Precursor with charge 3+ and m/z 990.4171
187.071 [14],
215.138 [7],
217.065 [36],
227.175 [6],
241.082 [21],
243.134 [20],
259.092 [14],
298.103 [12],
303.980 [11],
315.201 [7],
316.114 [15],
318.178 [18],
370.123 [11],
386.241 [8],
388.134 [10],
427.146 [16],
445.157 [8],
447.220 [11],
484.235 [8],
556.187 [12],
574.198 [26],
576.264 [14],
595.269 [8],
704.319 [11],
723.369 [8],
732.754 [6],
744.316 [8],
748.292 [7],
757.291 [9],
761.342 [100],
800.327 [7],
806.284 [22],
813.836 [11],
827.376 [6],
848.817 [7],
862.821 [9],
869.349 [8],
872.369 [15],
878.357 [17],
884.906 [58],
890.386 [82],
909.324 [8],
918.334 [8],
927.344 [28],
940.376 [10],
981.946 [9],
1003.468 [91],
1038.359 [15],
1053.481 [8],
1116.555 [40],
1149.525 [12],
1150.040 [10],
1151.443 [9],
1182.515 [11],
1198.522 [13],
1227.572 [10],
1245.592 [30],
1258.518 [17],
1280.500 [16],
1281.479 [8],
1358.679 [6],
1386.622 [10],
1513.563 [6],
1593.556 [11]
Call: EEEGEPEEKS(ph)EEEIEIIEGQEEGNK (prob. 0.90)
Theoretical neutral mass: 2968.2234 Da
Mass error: +2.0 ppm
Backbone bonds with an ion: 14 of 24
Marked peaks:
y3 +GNK	318.178
y4 +E	447.220
y5 +E	576.264
y6 +Q	704.319
y7 +G	761.342
y8 +E	890.386
y9 +I	1003.468
y10 +I	1116.555
y11 +E	1245.592
y12 +I	1358.679
y20++	1198.522
b2 +EE	259.092
b3 +E	388.134
b4 +G	445.157
b5 +E	574.198
b13++	806.284
b14++ +I	862.821
b15++ +E	927.344
y7-NH3	744.316
y8-H2O	872.369
y20-H3PO4++	1149.525
b2-H2O	241.082
b3-H2O	370.123
b4-H2O	427.146
b5-H2O	556.187
b12-H2O++	732.754
b13-H2O	1593.556
b13-H3PO4++	757.291
b14-H3PO4++	813.836
b15-H3PO4++	878.357
b15-H2O++	918.334
EG internal	187.071
EI-CO internal	215.138
II internal	227.175
EI internal	243.134
EEG-H2O internal	298.103
EEG internal	316.114

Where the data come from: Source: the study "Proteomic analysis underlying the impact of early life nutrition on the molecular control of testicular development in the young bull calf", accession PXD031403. The analysed material came from Bos taurus. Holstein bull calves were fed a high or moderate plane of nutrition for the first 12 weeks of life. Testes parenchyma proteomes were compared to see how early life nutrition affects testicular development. Sample details: material: testes parenchyma. Protein cleavage by trypsin. Peptides were fragmented with HCD and the spectra were recorded on Q Exactive.